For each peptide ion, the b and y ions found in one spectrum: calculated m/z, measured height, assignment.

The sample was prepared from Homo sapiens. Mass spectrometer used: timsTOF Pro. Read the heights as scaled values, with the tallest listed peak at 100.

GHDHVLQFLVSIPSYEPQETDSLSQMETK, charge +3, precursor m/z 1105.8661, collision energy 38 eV
377.203=48% <y3+>
447.173=15% <b4+>
467.730=25% <b8++>
508.244=11% <y4+>
524.272=50% <b9++>
546.242=11% <b5+>
573.806=54% <b10++>
617.322=41% <b11++>
636.302=62% <y5+>
659.326=50% <b6+>
673.864=15% <b12++>
698.817=11% <y12++>
722.391=22% <b13++>
723.334=27% <y6+>
747.343=25% <y13++>
765.907=10% <b14++>
787.385=33% <b7+>
836.418=25% <y7+>
893.396=58% <y15++>
911.960=13% <b16++>
923.450=54% <y8+>
934.453=43% <b8+>
985.438=100% <y17++>
1024.515=53% <b18++>
1038.477=36% <y9+>
1041.980=41% <y18++>
1047.537=21% <b9+>
1085.496=53% <y19++>
1089.037=40% <b19++>
1139.525=43% <y10+>
1139.561=11% <b20++>
1146.605=47% <b10+>
1197.074=39% <b21++>
1233.637=10% <b11+>
1265.107=33% <y22++>
1268.568=55% <y11+>
1297.132=27% <b23++>
1346.722=60% <b12+>
1493.679=32% <y13+>
1622.721=10% <y14+>

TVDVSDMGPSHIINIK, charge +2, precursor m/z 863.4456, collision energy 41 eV
260.197=45% <y2+>
316.150=75% <b3+>
374.240=55% <y3+>
415.219=100% <b4+>
487.324=28% <y4+>
502.251=58% <b5+>
600.408=13% <y5+>
617.278=60% <b6+>
737.467=45% <y6+>
805.340=54% <b8+>
921.552=43% <y8+>
978.573=67% <y9+>
1109.614=11% <y10+>
1126.483=28% <b11+>
1224.641=21% <y11+>
1311.673=53% <y12+>
1410.741=42% <y13+>
1466.694=32% <b14+>
1525.768=11% <y14+>

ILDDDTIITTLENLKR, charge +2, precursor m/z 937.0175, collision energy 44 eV
227.175=13% <b2+>
303.214=39% <y2+>
342.202=32% <b3+>
416.298=6% <y3+>
457.229=25% <b4+>
530.341=100% <y4+>
572.256=43% <b5+>
659.383=20% <y5+>
673.304=52% <b6+>
772.468=33% <y6+>
786.388=43% <b7+>
873.515=58% <y7+>
899.472=6% <b8+>
974.563=46% <y8+>
1000.520=37% <b9+>
1087.647=43% <y9+>
1101.567=15% <b10+>
1200.731=15% <y10+>
1457.737=8% <b13+>

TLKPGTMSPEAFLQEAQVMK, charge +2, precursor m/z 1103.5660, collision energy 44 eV
278.153=32% <y2+>
343.234=57% <b3+>
377.222=30% <y3+>
440.287=26% <b4+>
497.308=100% <b5+>
505.280=37% <y4+>
576.317=76% <y5+>
598.356=36% <b6+>
705.360=12% <y6+>
729.396=52% <b7+>
816.428=38% <b8+>
946.503=24% <y8+>
1042.524=58% <b10+>
1093.571=24% <y9+>
1260.629=21% <b12+>
1390.703=53% <y12+>
1477.736=27% <y13+>

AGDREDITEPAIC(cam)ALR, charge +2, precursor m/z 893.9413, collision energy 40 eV
244.093=13% <b3+>
359.240=13% <y3+>
400.194=22% <b4+>
519.271=36% <y4+>
529.237=18% <b5+>
632.355=43% <y5+>
644.263=36% <b6+>
757.348=54% <b7+>
800.445=100% <y7+>
929.487=20% <y8+>
987.438=42% <b9+>
1143.619=15% <y10+>
1268.612=24% <b12+>
1387.689=35% <y12+>

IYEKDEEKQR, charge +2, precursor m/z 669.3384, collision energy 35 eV
560.315=81% <y4+>
649.319=25% <b5+>
689.358=94% <y5+>
778.362=40% <b6+>
804.385=100% <y6+>
932.480=79% <y7+>
1061.522=100% <y8+>

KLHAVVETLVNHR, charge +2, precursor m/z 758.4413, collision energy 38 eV
312.178=63% <y2+>
379.245=100% <b3+>
426.221=95% <y3+>
450.282=88% <b4+>
525.289=48% <y4+>
549.351=85% <b5+>
638.373=59% <y5+>
648.419=71% <b6+>
739.421=54% <y6+>
777.462=30% <b7+>
868.464=30% <y7+>
878.509=39% <b8+>
967.532=12% <y8+>
1066.600=43% <y9+>
1090.662=12% <b10+>
1137.637=59% <y10+>
1274.696=24% <y11+>
1341.764=45% <b12+>